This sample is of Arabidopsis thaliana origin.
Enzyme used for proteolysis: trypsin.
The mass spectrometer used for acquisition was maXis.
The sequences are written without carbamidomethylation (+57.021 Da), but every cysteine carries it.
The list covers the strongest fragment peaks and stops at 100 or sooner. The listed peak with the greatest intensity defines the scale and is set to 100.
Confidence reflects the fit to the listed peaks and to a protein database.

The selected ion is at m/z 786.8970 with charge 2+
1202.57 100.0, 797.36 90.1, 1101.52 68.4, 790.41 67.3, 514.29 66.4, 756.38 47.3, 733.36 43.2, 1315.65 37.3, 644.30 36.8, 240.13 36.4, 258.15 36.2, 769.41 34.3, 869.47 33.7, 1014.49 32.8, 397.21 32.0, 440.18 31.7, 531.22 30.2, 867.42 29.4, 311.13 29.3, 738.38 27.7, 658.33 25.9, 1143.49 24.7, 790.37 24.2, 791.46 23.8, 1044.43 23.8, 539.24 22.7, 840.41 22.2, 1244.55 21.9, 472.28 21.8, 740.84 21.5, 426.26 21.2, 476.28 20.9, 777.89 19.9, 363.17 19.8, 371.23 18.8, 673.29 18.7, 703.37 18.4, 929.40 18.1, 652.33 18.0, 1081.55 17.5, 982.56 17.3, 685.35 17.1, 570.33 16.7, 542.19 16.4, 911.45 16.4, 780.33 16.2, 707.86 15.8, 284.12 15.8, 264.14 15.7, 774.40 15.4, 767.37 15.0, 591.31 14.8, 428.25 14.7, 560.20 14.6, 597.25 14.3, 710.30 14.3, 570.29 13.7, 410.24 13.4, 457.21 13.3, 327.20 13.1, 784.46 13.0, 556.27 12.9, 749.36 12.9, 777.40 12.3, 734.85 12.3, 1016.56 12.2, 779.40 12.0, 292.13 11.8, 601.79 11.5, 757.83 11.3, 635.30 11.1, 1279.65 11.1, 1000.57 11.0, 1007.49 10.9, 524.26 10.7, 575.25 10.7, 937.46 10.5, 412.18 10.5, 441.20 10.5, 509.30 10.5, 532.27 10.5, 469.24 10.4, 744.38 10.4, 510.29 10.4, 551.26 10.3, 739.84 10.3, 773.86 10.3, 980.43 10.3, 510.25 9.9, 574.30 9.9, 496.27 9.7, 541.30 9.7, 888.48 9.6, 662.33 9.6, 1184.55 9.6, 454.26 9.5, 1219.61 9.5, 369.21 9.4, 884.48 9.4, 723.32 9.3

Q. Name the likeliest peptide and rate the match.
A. GTVLTSFEFDSNKK (confident, 99%)

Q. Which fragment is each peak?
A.
240.13 b3-H2O
258.15 b3
371.23 b4
454.26 b5-H2O
472.28 b5
476.28 y4
541.30 b6-H2O
551.26 y9^2+
591.31 y5
601.79 y10^2+
658.33 y11^2+
707.86 y12^2+
738.38 y6
777.89 parent-H2O^2+
867.42 y7
1014.49 y8
1101.52 y9
1184.55 b11
1202.57 y10
1315.65 y11

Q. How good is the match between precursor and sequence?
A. The error is -2.3 ppm relative to the theoretical m/z of 786.8988.

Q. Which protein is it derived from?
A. Monodehydroascorbate reductase 4, peroxisomal (MDAR4, Q9LK94), residues 224 to 237; it is shared, with other genes numbering 1.

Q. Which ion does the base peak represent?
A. The ion y10 accounts for m/z 1202.57: the last 10 residues (TSFEFDSNKK), charge 1+.